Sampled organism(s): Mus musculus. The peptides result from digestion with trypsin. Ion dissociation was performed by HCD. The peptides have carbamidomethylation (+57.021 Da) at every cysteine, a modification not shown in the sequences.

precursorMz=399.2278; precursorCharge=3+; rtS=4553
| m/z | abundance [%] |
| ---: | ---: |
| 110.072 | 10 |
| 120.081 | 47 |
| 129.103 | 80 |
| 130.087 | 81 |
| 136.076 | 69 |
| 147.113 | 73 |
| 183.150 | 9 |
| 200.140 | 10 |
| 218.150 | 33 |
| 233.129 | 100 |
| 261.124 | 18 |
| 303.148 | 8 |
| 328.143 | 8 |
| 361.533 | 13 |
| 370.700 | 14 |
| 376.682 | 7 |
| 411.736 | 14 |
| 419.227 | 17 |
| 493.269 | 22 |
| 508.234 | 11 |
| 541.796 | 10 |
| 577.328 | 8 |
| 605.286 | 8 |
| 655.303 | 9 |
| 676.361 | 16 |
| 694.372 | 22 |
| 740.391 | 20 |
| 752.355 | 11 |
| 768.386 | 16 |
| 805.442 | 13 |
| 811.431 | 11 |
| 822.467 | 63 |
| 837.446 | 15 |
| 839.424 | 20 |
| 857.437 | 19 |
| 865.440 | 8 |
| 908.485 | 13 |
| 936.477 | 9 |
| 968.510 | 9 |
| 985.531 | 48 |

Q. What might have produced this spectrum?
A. IPYGMRFIAK
Certainty: 99%

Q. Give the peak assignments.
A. 147.113 y1, 218.150 y2, 822.467 y7, 411.736 y7^2, 985.531 y8, 493.269 y8^2, 541.796 y9^2, 361.533 y9^3, 865.440 b7, 129.103 y1-H2O, 130.087 y1-NH3, 200.140 y2-H2O, 805.442 y7-NH3, 968.510 y8-NH3, 183.150 a2, 837.446 a7, 233.129 int. PY-CO, 261.124 int. PY, 508.234 int. YGMR, 605.286 int. PYGMR, 752.355 int. PYGMRF, 120.081 imm F, 136.076 imm Y